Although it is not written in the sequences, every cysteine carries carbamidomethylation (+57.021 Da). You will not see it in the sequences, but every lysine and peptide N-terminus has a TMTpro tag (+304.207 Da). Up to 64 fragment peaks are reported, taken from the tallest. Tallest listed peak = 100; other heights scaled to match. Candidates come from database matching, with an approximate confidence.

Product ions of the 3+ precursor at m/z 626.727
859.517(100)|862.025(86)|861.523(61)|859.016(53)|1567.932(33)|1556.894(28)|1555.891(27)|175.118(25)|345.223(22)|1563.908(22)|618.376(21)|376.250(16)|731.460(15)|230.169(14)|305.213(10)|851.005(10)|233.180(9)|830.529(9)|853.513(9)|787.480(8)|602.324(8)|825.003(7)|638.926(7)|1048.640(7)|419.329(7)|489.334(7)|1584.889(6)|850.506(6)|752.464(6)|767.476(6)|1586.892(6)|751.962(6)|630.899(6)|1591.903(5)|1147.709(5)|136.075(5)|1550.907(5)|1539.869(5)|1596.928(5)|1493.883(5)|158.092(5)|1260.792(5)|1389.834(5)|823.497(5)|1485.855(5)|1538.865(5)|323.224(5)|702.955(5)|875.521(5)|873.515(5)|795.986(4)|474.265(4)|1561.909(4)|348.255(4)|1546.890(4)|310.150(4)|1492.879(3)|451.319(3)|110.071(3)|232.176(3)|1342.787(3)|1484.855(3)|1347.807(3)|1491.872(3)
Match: none found

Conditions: The sample was sourced from Homo sapiens. Proteolytic enzyme: trypsin. Instrument = Orbitrap Exploris 480; fragmentation = HCD.